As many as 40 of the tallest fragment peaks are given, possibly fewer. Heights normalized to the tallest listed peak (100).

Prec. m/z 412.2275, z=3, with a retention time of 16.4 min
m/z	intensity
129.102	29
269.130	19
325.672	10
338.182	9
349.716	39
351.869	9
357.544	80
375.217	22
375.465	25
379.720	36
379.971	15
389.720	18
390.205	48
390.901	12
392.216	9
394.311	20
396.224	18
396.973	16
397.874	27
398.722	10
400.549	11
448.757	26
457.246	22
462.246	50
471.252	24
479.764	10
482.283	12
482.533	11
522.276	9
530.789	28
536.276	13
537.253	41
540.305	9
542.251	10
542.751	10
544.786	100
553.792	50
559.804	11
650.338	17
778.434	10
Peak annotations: {"457.246": "y3", "349.716": "y5++", "537.253": "b4", "269.130": "b4++", "650.338": "b5", "325.672": "b5++", "778.434": "b6", "389.720": "b6++", "471.252": "b7++", "544.786": "b8++", "129.102": "y1-H2O", "540.305": "y8-H2O++", "462.246": "b7-H2O++", "536.276": "b8-NH3++"}
Possible sequences:
1. HRNELKYFK	99%
Mods: none
Chemical formula: C57H87N17O14
Mass error: -0.9 ppm
Matched intensity: 42%
Bond coverage: 5 of 8
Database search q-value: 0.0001
Protein match: Dual adapter for phosphotyrosine and 3-phosphotyrosine and 3-phosphoinositide (DAPP1, Q9UN19)
Position in protein: 189-197
Protein's organism: Homo sapiens
Observed mass: 1233.661 Da

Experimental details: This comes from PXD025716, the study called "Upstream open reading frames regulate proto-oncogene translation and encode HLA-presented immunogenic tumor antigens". The material is from Homo sapiens. Sample conditions: material: CD34-enriched hematopoietic progenitor cells from mobilized blood; clinical group: benign (no hematological malignancy); extract: HLA class I peptides (W6/32 immunoaffinity); method: nano-LC-MS/MS, Orbitrap Fusion Lumos, CID, positive. The peptides went into the measurement without being digested by a protease. Precursors were fragmented using CID.